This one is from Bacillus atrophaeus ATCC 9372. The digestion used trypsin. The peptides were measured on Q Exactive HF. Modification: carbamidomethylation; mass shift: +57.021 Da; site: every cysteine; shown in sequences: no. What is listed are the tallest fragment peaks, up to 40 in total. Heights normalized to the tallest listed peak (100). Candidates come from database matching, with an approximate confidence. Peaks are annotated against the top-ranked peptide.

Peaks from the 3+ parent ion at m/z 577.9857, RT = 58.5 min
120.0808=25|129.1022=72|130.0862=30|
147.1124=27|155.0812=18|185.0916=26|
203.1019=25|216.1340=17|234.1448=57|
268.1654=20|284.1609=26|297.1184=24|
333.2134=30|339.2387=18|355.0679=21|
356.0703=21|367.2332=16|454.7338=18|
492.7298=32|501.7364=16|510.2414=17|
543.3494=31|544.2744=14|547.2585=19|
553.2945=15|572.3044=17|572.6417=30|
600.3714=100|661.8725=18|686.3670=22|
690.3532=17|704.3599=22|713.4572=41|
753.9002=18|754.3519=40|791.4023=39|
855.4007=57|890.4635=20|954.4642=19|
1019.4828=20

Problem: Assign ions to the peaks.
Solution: y1 +K = 147.1124 | y2 +S = 234.1448 | y3 +V = 333.2134 | y5 +PL = 543.3494 | y6 +G = 600.3714 | y7 +I = 713.4572 | y12^2+ = 661.8725 | b4 = 297.1184 | b6 +LH = 547.2585 | b10 = 1019.4828 | b10^2+ = 510.2414 | y1-18 = 129.1022 | y1-17 = 130.0862 | y2-18 = 216.1340 | b10-17^2+ = 501.7364 | parent-17^3+ = 572.3044 | internal GP = 155.0812 | internal IGP = 268.1654 | internal GPLV = 367.2332 | parent-17^3+ isotope = 572.6417

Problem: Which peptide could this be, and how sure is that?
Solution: [-17.0265]-QGAGLHKDTQIGPLVSK
Conf.: confident, 99%
Alternative assignments: none